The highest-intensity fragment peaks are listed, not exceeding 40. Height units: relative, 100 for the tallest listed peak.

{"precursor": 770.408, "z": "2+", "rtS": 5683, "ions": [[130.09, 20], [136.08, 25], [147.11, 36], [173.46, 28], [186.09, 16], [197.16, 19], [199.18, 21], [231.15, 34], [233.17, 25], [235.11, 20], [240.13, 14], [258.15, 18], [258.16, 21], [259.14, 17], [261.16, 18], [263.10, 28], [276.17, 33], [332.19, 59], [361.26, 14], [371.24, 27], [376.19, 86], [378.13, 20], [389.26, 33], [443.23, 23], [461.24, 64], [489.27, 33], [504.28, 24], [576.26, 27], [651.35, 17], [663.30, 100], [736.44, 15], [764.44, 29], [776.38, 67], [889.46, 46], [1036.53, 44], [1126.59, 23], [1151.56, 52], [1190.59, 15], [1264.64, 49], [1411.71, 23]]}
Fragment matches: y1-NH3 = 130.09, y1 = 147.11, GQ internal = 186.09, FI-CO internal = 233.17, DF-CO internal = 235.11, y2-NH3 = 258.15, b2-H2O = 258.16, b2-NH3 = 259.14, FI internal = 261.16, DF internal = 263.10, b2 = 276.17, y3 = 332.19, a3 = 361.26, b3-H2O = 371.24, FID internal = 376.19, b3 = 389.26, y4-H2O = 443.23, y4 = 461.24, IDFL internal = 489.27, b4 = 504.28, y5 = 576.26, b5 = 651.35, y6 = 663.30, a6 = 736.44, b6 = 764.44, y7 = 776.38, y8 = 889.46, y9 = 1036.53, y10 = 1151.56, y11 = 1264.64, y12 = 1411.71
Best candidate: KFIDFLISDEGQK (99%)
PTMs: none | Theoretical neutral mass: 1538.7981 Da | Matched intensity: 84% | Cleavages seen: 11 of 12 | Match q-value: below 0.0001 | Observed mass: 1538.801 Da | Order taken from the database: G11-Q12

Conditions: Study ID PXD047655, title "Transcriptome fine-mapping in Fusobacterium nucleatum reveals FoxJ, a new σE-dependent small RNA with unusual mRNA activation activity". The biological material was derived from Fusobacterium nucleatum subsp. nucleatum ATCC 23726. Proteins were cut into peptides with trypsin. Fragment spectra were generated by HCD and measured on Orbitrap Fusion.